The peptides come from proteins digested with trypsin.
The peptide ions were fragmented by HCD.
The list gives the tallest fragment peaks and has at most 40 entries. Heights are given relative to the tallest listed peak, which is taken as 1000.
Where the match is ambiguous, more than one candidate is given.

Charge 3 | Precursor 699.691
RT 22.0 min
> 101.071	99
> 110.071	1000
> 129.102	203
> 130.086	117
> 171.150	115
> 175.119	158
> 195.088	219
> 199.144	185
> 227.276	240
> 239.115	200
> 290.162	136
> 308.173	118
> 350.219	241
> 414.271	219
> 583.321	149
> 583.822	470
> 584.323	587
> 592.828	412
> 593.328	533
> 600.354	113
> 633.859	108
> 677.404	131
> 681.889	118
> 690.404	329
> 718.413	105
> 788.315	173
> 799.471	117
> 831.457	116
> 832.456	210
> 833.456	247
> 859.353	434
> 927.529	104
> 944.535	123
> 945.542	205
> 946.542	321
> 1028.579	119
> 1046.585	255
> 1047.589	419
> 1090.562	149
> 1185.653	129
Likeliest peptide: (+43.01)-YQQHGMAPLTQEQKPVAK, probability 30%
Measured neutral mass: 2096.051 Da
Assignments:
> 101.071	99 (imm. Q)
> 110.071	1000 (imm. H)
> 129.102	203 (y1-18)
> 130.086	117 (y1-17)
> 171.150	115 (unassigned)
> 175.119	158 (unassigned)
> 195.088	219 (unassigned)
> 199.144	185 (unassigned)
> 227.276	240 (unassigned)
> 239.115	200 (unassigned)
> 290.162	136 (unassigned)
> 308.173	118 (unassigned)
> 350.219	241 (unassigned)
> 414.271	219 (y4)
> 583.321	149 (unassigned)
> 583.822	470 (unassigned)
> 584.323	587 (unassigned)
> 592.828	412 (unassigned)
> 593.328	533 (unassigned)
> 600.354	113 (unassigned)
> 633.859	108 (unassigned)
> 677.404	131 (unassigned)
> 681.889	118 (unassigned)
> 690.404	329 (unassigned)
> 718.413	105 (unassigned)
> 788.315	173 (b6)
> 799.471	117 (y7)
> 831.457	116 (unassigned)
> 832.456	210 (unassigned)
> 833.456	247 (unassigned)
> 859.353	434 (b7)
> 927.529	104 (y8)
> 944.535	123 (unassigned)
> 945.542	205 (unassigned)
> 946.542	321 (unassigned)
> 1028.579	119 (y9)
> 1046.585	255 (unassigned)
> 1047.589	419 (unassigned)
> 1090.562	149 (unassigned)
> 1185.653	129 (unassigned)